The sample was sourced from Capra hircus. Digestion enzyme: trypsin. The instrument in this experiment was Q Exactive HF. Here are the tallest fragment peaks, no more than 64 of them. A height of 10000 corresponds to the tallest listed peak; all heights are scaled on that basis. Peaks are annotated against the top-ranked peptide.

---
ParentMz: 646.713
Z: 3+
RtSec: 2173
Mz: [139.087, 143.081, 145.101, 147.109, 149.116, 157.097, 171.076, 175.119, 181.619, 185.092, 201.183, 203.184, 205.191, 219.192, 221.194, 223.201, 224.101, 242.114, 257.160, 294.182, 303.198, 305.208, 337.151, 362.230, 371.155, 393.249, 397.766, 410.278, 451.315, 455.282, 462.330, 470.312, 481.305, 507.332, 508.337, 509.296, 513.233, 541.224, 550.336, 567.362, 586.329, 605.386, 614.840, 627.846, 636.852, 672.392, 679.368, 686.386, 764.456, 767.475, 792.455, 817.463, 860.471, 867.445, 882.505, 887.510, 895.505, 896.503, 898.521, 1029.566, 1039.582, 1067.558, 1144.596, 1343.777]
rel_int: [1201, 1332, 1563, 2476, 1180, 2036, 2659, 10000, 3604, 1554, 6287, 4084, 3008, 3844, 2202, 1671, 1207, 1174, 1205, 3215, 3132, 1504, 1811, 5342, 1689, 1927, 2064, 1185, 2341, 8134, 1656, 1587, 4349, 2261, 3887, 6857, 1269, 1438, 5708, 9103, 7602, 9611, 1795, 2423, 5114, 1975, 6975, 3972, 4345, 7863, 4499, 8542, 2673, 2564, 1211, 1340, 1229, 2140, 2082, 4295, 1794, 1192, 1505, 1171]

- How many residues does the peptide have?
  Number of residues: 11.

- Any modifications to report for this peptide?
  Yes. Modification(s): an iTRAQ 8-plex tag on the N-terminus, an iTRAQ 8-plex tag on K1 and carbamidomethylation on D2.

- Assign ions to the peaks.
  175.119 y1 | 470.312 y4 | 567.362 y5 | 767.475 y7 | 882.505 y8 | 1029.566 y9 | 455.282 b2 2+ | 586.329 b4 2+ | 636.852 b5 2+ | 686.386 b6 2+ | 257.160 y2-NH3 | 550.336 y5-NH3 | 627.846 b5-H2O 2+ | 294.182 internal-VPP | 393.249 internal-VPPV

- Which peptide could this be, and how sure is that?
  [+304.2054]-K[+304.2054]D[+57.0215]FDTVPPVVR (probable, 90%)

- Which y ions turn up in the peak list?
  y1, y4, y5, y7, y8 and y9.

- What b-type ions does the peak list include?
  b2, b4, b5 and b6.